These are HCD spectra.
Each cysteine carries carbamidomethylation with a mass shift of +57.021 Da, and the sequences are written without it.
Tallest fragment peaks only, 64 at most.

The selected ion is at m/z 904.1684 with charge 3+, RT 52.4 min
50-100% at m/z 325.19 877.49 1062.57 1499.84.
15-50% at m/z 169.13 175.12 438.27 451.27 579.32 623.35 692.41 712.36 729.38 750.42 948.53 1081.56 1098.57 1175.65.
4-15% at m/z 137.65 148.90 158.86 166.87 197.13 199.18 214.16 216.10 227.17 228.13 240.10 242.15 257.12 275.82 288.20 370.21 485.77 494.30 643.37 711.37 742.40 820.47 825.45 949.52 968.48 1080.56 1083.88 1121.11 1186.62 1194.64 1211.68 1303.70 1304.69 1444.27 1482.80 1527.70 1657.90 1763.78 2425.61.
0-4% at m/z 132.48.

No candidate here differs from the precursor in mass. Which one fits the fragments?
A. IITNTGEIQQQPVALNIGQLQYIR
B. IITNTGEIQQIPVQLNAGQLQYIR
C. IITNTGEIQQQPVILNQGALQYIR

Option B, IITNTGEIQQIPVQLNAGQLQYIR.

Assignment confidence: very high
Labelled peaks: 175.12 -> y1; 288.20 -> y2; 451.27 -> y3; 579.32 -> y4; 692.41 -> y5; 820.47 -> y6; 877.49 -> y7; 948.53 -> y8; 1062.57 -> y9; 1175.65 -> y10; 1303.70 -> y11; 1499.84 -> y13; 750.42 -> y13(2+); 227.17 -> b2; 729.38 -> b7; 1098.57 -> b10; 1211.68 -> b11; 1482.80 -> y13-NH3; 711.37 -> b7-H2O; 712.36 -> b7-NH3; 1080.56 -> b10-H2O; 1081.56 -> b10-NH3; 1194.64 -> b11-NH3; 199.18 -> a2; 169.13 -> internal-PV-CO; 197.13 -> internal-PV; 214.16 -> internal-IQ-CO; 216.10 -> internal-TN; 228.13 -> internal-VQ; 242.15 -> internal-IQ; 257.12 -> internal-QQ; 325.19 -> internal-PVQ; 370.21 -> internal-IQQ; 623.35 -> internal-PVQLNA